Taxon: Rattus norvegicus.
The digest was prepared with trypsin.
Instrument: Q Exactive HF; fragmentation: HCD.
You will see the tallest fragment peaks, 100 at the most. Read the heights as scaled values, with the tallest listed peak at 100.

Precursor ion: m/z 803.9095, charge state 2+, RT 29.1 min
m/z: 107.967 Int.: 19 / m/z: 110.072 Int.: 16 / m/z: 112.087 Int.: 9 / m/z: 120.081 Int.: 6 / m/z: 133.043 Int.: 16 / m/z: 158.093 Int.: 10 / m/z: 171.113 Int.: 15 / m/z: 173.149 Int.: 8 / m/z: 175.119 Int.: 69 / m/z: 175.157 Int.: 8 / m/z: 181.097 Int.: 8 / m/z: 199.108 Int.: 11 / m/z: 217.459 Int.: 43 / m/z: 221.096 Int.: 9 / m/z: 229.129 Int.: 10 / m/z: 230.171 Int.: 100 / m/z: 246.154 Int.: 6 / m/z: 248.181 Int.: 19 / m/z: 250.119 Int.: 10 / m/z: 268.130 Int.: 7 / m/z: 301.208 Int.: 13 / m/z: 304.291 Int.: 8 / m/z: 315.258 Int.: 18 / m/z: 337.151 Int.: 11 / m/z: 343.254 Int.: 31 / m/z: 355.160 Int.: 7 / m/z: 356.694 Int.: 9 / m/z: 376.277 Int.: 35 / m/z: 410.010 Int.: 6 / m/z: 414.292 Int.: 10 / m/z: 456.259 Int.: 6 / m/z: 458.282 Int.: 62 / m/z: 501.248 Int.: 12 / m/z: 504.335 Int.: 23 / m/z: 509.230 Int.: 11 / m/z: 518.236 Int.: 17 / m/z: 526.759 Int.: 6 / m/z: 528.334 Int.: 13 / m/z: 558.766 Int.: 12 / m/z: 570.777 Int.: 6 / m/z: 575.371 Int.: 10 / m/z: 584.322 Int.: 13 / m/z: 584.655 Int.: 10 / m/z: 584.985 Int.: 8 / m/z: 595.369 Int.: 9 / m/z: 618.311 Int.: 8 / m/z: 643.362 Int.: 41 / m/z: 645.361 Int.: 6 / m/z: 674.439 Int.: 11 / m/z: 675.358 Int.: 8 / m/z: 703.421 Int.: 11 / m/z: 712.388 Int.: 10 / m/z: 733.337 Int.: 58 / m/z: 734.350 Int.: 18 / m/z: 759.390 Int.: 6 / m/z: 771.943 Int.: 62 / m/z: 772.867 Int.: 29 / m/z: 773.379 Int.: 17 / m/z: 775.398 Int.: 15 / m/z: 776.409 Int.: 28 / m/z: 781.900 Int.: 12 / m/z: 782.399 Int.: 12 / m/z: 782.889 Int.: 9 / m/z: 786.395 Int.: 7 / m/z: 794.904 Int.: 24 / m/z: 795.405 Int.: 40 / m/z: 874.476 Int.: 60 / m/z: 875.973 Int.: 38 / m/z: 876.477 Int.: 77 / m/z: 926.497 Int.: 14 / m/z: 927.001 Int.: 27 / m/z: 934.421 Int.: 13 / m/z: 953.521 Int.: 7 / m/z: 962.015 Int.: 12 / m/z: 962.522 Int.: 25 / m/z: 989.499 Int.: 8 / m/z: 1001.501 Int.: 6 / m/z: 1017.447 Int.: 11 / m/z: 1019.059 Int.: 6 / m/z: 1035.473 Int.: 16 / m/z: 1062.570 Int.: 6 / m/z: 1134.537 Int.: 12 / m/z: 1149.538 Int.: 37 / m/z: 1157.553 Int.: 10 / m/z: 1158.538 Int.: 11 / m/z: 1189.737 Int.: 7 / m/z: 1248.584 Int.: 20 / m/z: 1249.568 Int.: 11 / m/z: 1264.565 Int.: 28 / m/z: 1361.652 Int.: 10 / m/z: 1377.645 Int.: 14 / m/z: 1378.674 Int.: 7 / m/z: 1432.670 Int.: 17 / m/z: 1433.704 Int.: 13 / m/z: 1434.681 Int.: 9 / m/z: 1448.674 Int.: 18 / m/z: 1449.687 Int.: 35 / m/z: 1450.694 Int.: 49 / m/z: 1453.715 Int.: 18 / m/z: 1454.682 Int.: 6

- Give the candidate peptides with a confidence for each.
  1. (tmt)-LDC(cam)DSNTVNLAR (confidence 99%)

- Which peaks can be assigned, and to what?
  * 112.09 = imm(R-NH3)
* 133.04 = imm(C(cam))
* 158.09 = y1-NH3
* 175.12 = y1
* 229.13 = y2-NH3
* 230.17 = cleaved tag
* 246.15 = y2
* 315.26 = a1
* 343.25 = b1
* 456.26 = y4-NH3
* 458.28 = b2
* 618.31 = b3
* 733.34 = b4
* 794.90 = prec-H2O++
* 795.41 = prec-NH3++
* 874.48 = y8
* 934.42 = b6
* 989.50 = y9
* 1017.45 = b7-H2O
* 1035.47 = b7
* 1134.54 = b8
* 1149.54 = y10
* 1248.58 = b9
* 1264.57 = y11
* 1361.65 = b10
* 1432.67 = b11

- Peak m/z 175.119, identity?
  Ion: y1. m/z: 175.119. Corresponds to the last residue (R), charge 1+.

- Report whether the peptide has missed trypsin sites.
  None present.

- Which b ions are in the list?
  b1, b2, b3, b4, b6, b7, b8, b9, b10 and b11.